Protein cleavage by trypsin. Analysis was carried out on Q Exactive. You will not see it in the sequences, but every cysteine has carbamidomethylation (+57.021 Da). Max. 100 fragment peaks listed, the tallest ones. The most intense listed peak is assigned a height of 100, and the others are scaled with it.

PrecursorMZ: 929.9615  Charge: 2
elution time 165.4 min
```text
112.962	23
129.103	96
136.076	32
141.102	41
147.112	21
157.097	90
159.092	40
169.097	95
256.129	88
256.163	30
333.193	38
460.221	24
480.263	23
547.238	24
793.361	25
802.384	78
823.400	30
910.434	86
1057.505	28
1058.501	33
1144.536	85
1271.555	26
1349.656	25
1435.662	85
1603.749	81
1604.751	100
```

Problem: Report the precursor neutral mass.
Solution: (m/z − 1.00728) × 2 = 1857.908 Da.

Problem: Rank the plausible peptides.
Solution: GVVPASGFSFSSQQFWK
Chance of being right: 99%

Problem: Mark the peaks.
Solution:
129.103,a2
141.102,internal PA-CO
147.112,y1
157.097,b2
159.092,Imm-W
169.097,internal PA
256.129,internal PAS
256.163,b3
333.193,y2
480.263,y3
793.361,y14-H2O^2+
802.384,y14^2+
823.400,y6
910.434,y7
1057.505,y8
1058.501,y8 isotope
1144.536,y9
1435.662,y12
1603.749,y14
1604.751,y14 isotope

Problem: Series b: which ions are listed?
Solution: b2 and b3.

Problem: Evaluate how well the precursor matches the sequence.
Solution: A theoretical m/z of 929.9598 puts the error at +1.9 ppm.

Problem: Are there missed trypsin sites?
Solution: The peptide contains none.